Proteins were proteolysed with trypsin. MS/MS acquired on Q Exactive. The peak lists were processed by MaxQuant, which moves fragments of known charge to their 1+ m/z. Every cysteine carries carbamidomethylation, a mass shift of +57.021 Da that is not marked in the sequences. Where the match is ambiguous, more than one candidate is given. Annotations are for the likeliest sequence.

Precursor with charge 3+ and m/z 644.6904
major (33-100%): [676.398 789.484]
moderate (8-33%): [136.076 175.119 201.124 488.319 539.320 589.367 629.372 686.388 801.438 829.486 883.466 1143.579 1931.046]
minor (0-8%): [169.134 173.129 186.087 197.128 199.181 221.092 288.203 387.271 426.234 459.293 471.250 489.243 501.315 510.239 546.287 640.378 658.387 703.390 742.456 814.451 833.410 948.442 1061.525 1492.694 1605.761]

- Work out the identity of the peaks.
  175.12 [y1] | 288.20 [y2] | 387.27 [y3] | 488.32 [y4] | 589.37 [y5] | 676.40 [y6] | 789.48 [y7] | 426.23 [b4] | 539.32 [b5] | 686.39 [b6] | 814.45 [b7] | 1143.58 [b11] | 658.39 [y6-18] | 883.47 [b8-18] | 173.13 [IS-28 internal] | 186.09 [GQ internal] | 201.12 [IS internal]

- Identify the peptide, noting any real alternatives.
    TPLNLFQSGGQISTTVLR (confidence 99%)

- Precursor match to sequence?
  The error is +0.9 ppm relative to the theoretical m/z of 644.6898.

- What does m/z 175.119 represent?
  That peak, m/z 175.119, is y1: the last residue (R), charge 1+.

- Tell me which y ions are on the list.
  y1, y2, y3, y4, y5, y6 and y7.